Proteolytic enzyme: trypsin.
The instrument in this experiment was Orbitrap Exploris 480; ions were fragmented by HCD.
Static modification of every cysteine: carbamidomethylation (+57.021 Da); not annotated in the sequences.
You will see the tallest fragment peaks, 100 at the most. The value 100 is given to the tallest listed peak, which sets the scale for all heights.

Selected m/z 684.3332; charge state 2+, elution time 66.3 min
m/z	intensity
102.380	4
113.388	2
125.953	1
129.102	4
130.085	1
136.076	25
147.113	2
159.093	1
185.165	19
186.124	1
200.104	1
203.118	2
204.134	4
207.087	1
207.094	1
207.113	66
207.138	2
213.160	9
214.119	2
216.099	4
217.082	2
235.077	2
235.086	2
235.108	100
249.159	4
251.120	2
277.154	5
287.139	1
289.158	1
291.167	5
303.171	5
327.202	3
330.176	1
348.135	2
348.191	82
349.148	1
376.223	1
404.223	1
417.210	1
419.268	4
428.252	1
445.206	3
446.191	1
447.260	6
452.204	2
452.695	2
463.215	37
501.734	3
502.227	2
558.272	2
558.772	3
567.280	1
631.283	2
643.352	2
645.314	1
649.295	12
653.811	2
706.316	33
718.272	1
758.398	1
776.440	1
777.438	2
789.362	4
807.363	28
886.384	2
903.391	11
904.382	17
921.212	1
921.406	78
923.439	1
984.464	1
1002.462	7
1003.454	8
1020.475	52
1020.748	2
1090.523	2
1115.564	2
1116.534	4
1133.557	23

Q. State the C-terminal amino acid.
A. It is lysine (K).

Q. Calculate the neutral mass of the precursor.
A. In daltons, 1366.652, from (m/z − 1.00728) × 2.

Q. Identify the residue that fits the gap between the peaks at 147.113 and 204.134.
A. The gap comes to 57.021. The residue that fits is glycine (G), residue mass 57.021.

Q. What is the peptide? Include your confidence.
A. AYLVNTGWN(+0.98)GSGK [85%]

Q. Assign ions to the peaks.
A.
y1-H2O: 129.102
y1-NH3: 130.085
Y immonium: 136.076
y1: 147.113
W immonium: 159.093
internal LV-CO: 185.165
y2-H2O: 186.124
y2: 204.134
a2: 207.113
internal LV: 213.160
internal VN: 214.119
internal NT: 216.099
b2: 235.108
internal YL-CO: 249.159
internal YL: 277.154
y3: 291.167
internal LVN: 327.202
y4-H2O: 330.176
b3: 348.191
internal YLV: 376.223
a4: 419.268
internal LVNT: 428.252
y5-H2O: 445.206
y5-NH3: 446.191
b4: 447.260
y9-H2O²⁺: 452.204
y9-NH3²⁺: 452.695
y5: 463.215
y10-H2O²⁺: 501.734
y10-NH3²⁺: 502.227
y11-H2O²⁺: 558.272
y11-NH3²⁺: 558.772
y11²⁺: 567.280
y6-H2O: 631.283
y6: 649.295
y7: 706.316
y8: 807.363
y9-H2O: 903.391
y9-NH3: 904.382
y9: 921.406
b9-H2O: 1002.462
b9-NH3: 1003.454
b9: 1020.475
y11-NH3: 1116.534
y11: 1133.557

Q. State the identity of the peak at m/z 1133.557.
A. Ion: y11. m/z: 1133.557. Corresponds to the last 11 residues (LVNTGWNGSGK), charge 1+.